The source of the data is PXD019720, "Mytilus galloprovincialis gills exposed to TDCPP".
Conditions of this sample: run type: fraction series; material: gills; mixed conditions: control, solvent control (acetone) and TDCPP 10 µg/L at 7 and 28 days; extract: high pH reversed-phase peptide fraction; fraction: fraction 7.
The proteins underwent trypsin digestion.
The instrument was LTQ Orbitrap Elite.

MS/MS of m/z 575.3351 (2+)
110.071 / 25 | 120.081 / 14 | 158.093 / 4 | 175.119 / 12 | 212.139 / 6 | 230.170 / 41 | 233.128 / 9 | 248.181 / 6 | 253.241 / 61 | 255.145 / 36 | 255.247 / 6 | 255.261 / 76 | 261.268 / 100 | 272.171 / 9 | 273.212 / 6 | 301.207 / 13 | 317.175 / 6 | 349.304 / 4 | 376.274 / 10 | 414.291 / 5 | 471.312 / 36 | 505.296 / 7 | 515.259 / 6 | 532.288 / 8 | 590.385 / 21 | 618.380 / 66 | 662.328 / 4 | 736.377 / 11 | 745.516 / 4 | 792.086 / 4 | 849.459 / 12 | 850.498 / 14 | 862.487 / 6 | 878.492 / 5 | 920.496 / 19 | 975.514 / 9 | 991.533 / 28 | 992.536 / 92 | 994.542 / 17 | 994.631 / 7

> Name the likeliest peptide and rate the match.
  (tmt)-AIGFPYPR (99%)

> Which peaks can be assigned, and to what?
618.380 (b4) | 230.170 (whole tag) | 471.312 (b3) | 255.145 (y2-17) | 590.385 (a4) | 850.498 (a6) | 120.081 (imm F) | 301.207 (b1) | 849.459 (y7) | 175.119 (y1) | 736.377 (y6) | 272.171 (y2) | 532.288 (y4) | 515.259 (y4-17) | 273.212 (a1) | 878.492 (b6) | 414.291 (b2) | 158.093 (y1-17) | 662.328 (y5-17)

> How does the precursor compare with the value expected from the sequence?
The m/z calculates to 575.3345, so the error is +1.0 ppm.